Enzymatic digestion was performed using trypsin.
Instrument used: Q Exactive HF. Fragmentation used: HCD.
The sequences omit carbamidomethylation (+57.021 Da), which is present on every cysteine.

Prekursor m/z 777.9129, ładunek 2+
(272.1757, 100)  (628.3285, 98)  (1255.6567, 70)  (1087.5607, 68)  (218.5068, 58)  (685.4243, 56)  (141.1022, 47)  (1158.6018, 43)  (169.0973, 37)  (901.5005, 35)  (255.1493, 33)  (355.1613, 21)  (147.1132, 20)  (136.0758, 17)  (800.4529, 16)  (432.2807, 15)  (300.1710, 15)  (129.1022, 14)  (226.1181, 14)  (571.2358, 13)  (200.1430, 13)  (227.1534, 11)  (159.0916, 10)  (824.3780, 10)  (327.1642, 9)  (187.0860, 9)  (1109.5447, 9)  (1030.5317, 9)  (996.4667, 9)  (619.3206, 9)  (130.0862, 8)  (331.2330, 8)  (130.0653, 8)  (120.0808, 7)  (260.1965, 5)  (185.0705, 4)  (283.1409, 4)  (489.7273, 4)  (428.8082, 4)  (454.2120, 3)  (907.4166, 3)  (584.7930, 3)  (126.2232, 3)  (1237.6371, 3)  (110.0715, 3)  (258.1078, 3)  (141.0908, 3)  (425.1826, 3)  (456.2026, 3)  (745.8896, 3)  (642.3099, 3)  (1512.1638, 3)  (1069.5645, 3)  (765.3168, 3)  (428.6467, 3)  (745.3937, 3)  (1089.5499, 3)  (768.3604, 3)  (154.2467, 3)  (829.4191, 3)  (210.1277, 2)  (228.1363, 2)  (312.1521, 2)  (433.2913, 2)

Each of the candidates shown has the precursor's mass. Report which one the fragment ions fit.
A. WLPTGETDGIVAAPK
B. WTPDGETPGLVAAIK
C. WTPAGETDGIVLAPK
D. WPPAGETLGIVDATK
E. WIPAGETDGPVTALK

E, namely WIPAGETDGPVTALK.

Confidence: high
Peak annotations:
129.1022 → y1-18
130.0862 → y1-17
141.1022 → int(PA-28)
147.1132 → y1
159.0916 → Imm-W
169.0973 → int(PA)
226.1181 → int(PAG)
258.1078 → int(AGE)
260.1965 → y2
272.1757 → a2
300.1710 → b2
331.2330 → y3
355.1613 → int(PAGE)
432.2807 → y4
571.2358 → int(PAGETD)
619.3206 → y13-18^2
628.3285 → y13^2
685.4243 → y7
800.4529 → y8
901.5005 → y9
1030.5317 → y10
1069.5645 → y11-18
1087.5607 → y11
1158.6018 → y12
1237.6371 → y13-18
1255.6567 → y13